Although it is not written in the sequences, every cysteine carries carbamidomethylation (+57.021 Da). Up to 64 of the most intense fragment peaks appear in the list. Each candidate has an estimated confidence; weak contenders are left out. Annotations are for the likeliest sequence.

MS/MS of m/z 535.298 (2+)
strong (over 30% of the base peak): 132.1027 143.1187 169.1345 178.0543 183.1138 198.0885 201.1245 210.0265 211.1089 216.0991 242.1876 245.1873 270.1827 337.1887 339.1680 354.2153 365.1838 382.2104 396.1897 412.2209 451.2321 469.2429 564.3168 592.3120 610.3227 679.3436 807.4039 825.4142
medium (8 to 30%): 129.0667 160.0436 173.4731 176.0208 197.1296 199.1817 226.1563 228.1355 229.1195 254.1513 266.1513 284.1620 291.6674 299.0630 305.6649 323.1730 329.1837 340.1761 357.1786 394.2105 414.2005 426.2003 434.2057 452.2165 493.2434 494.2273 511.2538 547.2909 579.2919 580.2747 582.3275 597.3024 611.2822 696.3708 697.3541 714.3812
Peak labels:
* 132.1027 = y(1) +L
* 245.1873 = y(2) +I
* 229.1195 = b(2) +EV
* 357.1786 = b(3) +Q
* 414.2005 = b(4) +G
* 511.2538 = b(5) +P
* 610.3227 = b(6) +V
* 697.3541 = b(7) +S
* 825.4142 = b(8) +Q
* 211.1089 = b(2)-18
* 339.1680 = b(3)-18
* 396.1897 = b(4)-18
* 493.2434 = b(5)-18
* 494.2273 = b(5)-17
* 592.3120 = b(6)-18
* 679.3436 = b(7)-18
* 807.4039 = b(8)-18
* 201.1245 = a(2)
* 329.1837 = a(3)
* 582.3275 = a(6)
* 254.1513 = int GPV
* 266.1513 = int PVS-18
* 284.1620 = int PVS
* 382.2104 = int VQGP
* 412.2209 = int PVSQ
Suggested sequence: EVQGPVSQIL
Certainty: very strong, 99%
Elemental formula: C47H80N12O16
Calculated mass: 1068.5815 Da
Explained intensity: 46%
Source protein: Hydrazine synthase subunit alpha (kuste2861, Q1Q0T2)
Species: Kuenenia stuttgartiensis
Order not shown by the fragments: E1-V2

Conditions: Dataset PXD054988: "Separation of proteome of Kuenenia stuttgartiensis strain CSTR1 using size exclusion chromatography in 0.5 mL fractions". The sample comes from Candidatus Kuenenia stuttgartensis. Sample details: run type: fraction series; strain: CSTR1; material: cell extract; extract: size exclusion fraction F17 (0.5 mL); fraction: F17. Proteins were subjected to digestion with trypsin. The mass spectrometer used was Orbitrap Fusion, with HCD as the fragmentation method.